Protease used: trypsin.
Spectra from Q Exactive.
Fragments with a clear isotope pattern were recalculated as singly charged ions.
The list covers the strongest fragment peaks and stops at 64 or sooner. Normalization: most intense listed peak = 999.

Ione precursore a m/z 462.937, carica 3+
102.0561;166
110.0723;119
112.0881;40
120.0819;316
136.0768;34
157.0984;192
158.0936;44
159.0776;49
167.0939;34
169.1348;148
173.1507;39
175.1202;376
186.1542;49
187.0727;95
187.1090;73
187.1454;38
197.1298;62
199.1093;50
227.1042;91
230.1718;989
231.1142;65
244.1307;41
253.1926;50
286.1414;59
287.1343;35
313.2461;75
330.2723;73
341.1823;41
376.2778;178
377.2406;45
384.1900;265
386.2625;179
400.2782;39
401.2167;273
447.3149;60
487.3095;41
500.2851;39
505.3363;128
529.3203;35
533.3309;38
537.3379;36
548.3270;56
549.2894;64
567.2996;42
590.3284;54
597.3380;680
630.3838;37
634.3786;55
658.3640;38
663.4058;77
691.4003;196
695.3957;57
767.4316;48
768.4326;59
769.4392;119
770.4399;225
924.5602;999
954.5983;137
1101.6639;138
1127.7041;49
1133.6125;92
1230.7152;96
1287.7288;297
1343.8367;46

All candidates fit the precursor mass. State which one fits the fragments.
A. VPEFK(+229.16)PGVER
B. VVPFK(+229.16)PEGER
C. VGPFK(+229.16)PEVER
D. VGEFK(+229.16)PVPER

D. Matched b and y ions stand at 3 for A, 2 for B, 5 for C and 10 for D.

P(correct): 0.99
Assigned peaks:
m/z 175.1202: y1
m/z 401.2167: y3
m/z 500.2851: y4
m/z 597.3380: y5
m/z 954.5983: y6
m/z 1101.6639: y7
m/z 1230.7152: y8
m/z 1287.7288: y9
m/z 157.0984: b2
m/z 286.1414: b3
m/z 158.0936: y1-NH3
m/z 287.1343: y2-NH3
m/z 384.1900: y3-NH3
m/z 634.3786: int EFK(+229.16)
m/z 691.4003: int GEFK(+229.16)
m/z 102.0561: immonium E
m/z 112.0881: immonium R-NH3
m/z 120.0819: immonium F
m/z 230.1718: whole tag